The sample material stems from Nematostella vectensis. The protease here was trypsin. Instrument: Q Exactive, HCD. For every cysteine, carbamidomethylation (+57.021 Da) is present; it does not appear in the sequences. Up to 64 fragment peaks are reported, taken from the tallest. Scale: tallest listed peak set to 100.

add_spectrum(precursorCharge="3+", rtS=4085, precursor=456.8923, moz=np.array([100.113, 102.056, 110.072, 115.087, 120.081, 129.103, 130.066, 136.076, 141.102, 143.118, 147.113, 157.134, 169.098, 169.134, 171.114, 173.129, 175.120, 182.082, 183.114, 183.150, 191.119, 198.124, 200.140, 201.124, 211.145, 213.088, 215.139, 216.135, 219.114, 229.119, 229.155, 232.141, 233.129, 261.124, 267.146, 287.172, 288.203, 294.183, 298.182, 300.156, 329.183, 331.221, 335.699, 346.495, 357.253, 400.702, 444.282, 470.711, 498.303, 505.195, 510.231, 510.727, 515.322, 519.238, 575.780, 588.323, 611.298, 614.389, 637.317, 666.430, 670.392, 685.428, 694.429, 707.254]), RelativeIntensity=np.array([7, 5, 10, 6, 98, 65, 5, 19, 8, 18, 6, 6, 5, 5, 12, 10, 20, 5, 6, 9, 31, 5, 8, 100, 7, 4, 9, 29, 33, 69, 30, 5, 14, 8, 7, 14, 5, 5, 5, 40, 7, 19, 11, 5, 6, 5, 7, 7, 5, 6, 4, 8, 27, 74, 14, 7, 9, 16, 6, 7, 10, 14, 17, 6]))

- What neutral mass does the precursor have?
  From (m/z − 1.00728) × 3 we get 1367.655 Da.

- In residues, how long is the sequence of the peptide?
  Its length is 11 residues.

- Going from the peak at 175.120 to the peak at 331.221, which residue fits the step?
  Here the gap is 156.101, a match for arginine (R) with its residue mass of 156.101.

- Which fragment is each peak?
  y1 +R = 175.120; y2 +R = 331.221; y4++ +SD = 267.146; y7++ +YED = 470.711; y8++ +P = 519.238; y8+++ = 346.495; y9++ +I = 575.780; y10++ +A = 611.298; b2 +FA = 219.114; y8-H2O++ = 510.231; y8-NH3++ = 510.727; a2 = 191.119; internal PYED = 505.195; internal PYEDSD = 707.254; imm E = 102.056; imm F = 120.081; imm Y = 136.076

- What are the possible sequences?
  FAIPYEDSDRR, probability 99%